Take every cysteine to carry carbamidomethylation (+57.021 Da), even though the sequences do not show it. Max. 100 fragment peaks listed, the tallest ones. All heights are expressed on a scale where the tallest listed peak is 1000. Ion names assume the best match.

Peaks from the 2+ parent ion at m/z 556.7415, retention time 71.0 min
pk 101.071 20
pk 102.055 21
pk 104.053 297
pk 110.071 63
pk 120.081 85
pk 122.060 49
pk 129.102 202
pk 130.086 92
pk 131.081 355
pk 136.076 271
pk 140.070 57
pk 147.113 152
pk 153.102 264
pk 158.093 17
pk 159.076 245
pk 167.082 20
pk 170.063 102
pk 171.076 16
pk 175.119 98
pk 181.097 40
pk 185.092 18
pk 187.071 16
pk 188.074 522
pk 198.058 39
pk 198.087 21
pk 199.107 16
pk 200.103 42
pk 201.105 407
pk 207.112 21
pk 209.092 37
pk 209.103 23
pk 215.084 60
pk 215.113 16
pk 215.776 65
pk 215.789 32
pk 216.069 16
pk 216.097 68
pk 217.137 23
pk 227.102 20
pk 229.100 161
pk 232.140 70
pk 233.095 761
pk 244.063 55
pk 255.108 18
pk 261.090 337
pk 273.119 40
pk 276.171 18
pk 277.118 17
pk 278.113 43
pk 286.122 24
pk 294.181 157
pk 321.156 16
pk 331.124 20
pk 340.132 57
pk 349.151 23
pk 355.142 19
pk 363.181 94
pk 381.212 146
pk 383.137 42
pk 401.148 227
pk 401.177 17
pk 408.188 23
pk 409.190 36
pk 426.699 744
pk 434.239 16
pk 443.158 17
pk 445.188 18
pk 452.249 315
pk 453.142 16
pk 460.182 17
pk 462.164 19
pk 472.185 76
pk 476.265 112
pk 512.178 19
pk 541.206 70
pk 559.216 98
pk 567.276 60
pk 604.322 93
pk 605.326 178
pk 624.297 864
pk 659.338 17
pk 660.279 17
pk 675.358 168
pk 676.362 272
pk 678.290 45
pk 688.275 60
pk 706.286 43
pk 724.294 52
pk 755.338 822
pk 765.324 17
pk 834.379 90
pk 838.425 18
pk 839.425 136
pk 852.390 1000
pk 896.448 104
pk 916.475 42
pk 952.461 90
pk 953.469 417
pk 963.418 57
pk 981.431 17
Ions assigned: y1+ at 147.113 | y2+ at 294.181 | y3+ at 381.212 | y4+ at 452.249 | y5+ at 567.276 | y6+ at 624.297 | y7+ at 755.338 | y8+ at 852.390 | y8++ at 426.699 | y9+ at 981.431 | b2+ at 261.090 | y1-H2O+ at 129.102 | y1-NH3+ at 130.086 | y2-H2O+ at 276.171 | y4-H2O+ at 434.239 | y8-H2O+ at 834.379 | y9-H2O+ at 963.418 | b3-H2O+ at 340.132 | a2+ at 233.095 | int(DA) at 187.071 | int(EP-CO) at 199.107 | int(PM-CO) at 201.105 | int(EP-H2O) at 209.092 | int(EP) at 227.102 | int(PM) at 229.100 | int(PMG) at 286.122 | int(GDAS) at 331.124 | int(PMGD) at 401.148 | int(PMGDA) at 472.185 | int(PMGDAS) at 559.216 | immonium E at 102.055 | immonium M at 104.053 | immonium F at 120.081
Proposed peptide: MEPMGDASFK
Confidence in the match: confident
Mods: none; Calculated monoisotopic mass: 1111.4678 Da; Matched intensity: 59%; Cleavages seen: 9 of 9; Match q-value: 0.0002; Observed mass: 1111.468 Da
Likely also present: SAGGYAQIMGR, 2+, precursor 555.77. Ions: b2+ at 159.076 | y1+ at 175.119 | b3+ at 216.097 | y2+ at 232.140 | b4+ at 273.119 | y3+ at 363.181 | y4+ at 476.265 | y5+ at 604.322 | y6+ at 675.358 | y7+ at 838.425 | y9+ at 952.461

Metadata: Conditions of this sample: organism: microbial mat metagenome (Epsilon- and Gammaproteobacteria); material: filamentous microbial biofilm; setting: shallow-water marine gas vent, about 3 m depth; extract: total protein, Laemmli buffer and urea, in-gel trypsin digest; method: label-free nanoLC-MS/MS, C18, Q Exactive HF, data-dependent acquisition. The digest was prepared with trypsin.